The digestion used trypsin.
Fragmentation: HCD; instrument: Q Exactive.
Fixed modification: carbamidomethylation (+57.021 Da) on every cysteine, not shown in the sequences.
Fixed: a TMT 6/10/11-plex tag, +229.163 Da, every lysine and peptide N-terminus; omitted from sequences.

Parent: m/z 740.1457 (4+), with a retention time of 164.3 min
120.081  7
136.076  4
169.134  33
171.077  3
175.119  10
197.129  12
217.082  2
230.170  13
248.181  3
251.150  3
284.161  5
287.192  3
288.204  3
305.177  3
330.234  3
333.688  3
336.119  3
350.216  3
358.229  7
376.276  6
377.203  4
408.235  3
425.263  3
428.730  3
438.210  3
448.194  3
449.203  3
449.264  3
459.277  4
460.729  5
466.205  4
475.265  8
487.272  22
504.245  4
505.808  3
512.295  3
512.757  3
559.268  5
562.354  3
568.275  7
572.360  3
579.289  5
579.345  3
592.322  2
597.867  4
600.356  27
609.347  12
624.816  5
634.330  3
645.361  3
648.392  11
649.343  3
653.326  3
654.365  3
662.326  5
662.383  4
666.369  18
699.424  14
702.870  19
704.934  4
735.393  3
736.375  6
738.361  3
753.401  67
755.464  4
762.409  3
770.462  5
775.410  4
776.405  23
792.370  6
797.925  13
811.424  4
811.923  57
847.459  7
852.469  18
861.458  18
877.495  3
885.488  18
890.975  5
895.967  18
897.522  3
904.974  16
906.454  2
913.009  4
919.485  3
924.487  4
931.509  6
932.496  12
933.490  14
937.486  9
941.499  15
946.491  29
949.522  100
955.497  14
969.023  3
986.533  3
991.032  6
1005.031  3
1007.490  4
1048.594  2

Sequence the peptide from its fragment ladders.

The neutral mass of the precursor (m/z 740.1457, 4+) is 2956.554 Da.

y ladder from the C-terminus, baseline water + proton = 19.018:
y1 175.119: +156.101 = R
y2 288.204: +113.085 = L/I
y3 425.263: +137.059 = H
y4 512.295: +87.032 = S
y5 609.347: +97.052 = P
y6 666.369: +57.022 = G
y7 753.401: +87.032 = S
y8 852.469: +99.068 = V
y9 949.522: +97.053 = P
y10 1048.594: +99.072 = V
Whole peptide (MH+) minus the last y ion: 1908.97 = a gap (residues unknown)

The b ladder begins at 1.007 (a proton) and is read from the N-terminus:
b1 287.192: +286.185 = G with the terminal +229.16
b2 358.229: +71.037 = A
b3 487.272: +129.043 = E
b4 600.356: +113.084 = L/I
b5 699.424: +99.068 = V
b6 770.462: +71.038 = A
b7 885.488: +115.026 = D
b8 986.533: +101.045 = T

The complement of y 1048.594 lies 923.44 from b 986.533: a gap (residues unknown)

Partial sequence: GAELVADT<gap 923.44>VPVSGPSHLR. Leu and Ile weigh the same, so both are written L.

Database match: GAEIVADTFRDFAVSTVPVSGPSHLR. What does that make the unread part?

- FRDFAVST: calculated 923.450, observed 923.44
Whole peptide: calculated 2956.561 Da, measured 2956.554.

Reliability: 0.99
Peak annotations: Imm-F 120.081, int VP-28 169.134, y1 175.119, int VP 197.129, int DT 217.082, whole tag 230.170, int HL 251.150, int PVS 284.161, b1 287.192, y2 288.204, y5(2+) 305.177, a2 330.234, y6(2+) 333.688, b2 358.229, y7(2+) 377.203, y3-17 408.235, y3 425.263, a3 459.277, y9(2+) 475.265, b3 487.272, y4 512.295, a4 572.360, y5-17 592.322, b4 600.356, y5 609.347, b10(2+) 645.361, y6-17 649.343, y6 666.369, b5 699.424, b11(2+) 702.870, y7-18 735.393, y7-17 736.375, y7 753.401, b6 770.462, b12(2+) 776.405, b13(2+) 811.923, y8 852.469, b14(2+) 861.458, b7 885.488, b15-18(2+) 895.967, b15(2+) 904.974, y9-18 931.509, y9-17 932.496, b16-18(2+) 946.491, y9 949.522, b16(2+) 955.497, b8 986.533, b17(2+) 1005.031, y10 1048.594